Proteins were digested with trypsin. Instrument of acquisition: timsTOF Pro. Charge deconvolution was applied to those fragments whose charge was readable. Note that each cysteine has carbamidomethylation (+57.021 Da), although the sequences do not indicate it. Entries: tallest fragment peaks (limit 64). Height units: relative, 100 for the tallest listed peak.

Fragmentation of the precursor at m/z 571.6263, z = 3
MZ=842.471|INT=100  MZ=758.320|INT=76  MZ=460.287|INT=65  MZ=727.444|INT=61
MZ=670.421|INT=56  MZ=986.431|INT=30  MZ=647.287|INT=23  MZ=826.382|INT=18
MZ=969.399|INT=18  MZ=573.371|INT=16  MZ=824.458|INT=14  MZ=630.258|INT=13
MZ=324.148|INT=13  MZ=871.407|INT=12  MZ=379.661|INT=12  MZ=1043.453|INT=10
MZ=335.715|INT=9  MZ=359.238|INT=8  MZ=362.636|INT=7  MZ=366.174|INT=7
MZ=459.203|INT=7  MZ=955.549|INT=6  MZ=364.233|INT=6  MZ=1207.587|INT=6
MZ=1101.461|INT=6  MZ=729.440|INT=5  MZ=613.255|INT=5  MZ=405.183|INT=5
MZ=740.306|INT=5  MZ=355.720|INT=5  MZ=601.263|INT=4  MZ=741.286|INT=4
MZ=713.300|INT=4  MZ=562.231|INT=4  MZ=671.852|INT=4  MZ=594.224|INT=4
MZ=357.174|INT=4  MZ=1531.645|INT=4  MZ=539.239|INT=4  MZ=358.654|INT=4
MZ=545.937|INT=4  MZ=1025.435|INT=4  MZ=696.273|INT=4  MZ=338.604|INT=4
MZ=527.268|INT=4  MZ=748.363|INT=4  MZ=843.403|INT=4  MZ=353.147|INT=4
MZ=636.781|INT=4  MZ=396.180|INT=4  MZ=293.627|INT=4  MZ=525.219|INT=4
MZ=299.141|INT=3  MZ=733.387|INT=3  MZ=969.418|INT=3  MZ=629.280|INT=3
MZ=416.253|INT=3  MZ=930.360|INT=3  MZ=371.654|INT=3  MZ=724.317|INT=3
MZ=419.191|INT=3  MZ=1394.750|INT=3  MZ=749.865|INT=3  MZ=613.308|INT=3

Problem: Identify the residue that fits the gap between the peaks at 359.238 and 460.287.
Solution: Measured gap 101.049 versus residue mass 101.048: a match to threonine (T).

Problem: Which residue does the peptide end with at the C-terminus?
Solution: R (arginine).

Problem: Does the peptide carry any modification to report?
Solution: No, none to report.

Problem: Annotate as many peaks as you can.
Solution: y8 (842.471); b7 (758.320); y4 (460.287); y7 (727.444); y6 (670.421); b9 (986.431); b9-NH3 (969.399); y5 (573.371); y8-H2O (824.458); b6 (630.258); b8 (871.407); b7++ (379.661); b10 (1043.453); y6++ (335.715); y3 (359.238); b4 (459.203); y9 (955.549); b7-H2O (740.306); b7-NH3 (741.286); int(QLD) (357.174); b10-H2O (1025.435)

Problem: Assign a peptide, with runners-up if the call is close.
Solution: FSHSGNQLDGPITAIR 0.99

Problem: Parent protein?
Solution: Zymogen granule membrane protein 16 (Zg16, Q8CJD3), residues 38 to 53.

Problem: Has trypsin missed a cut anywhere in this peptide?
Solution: There are none.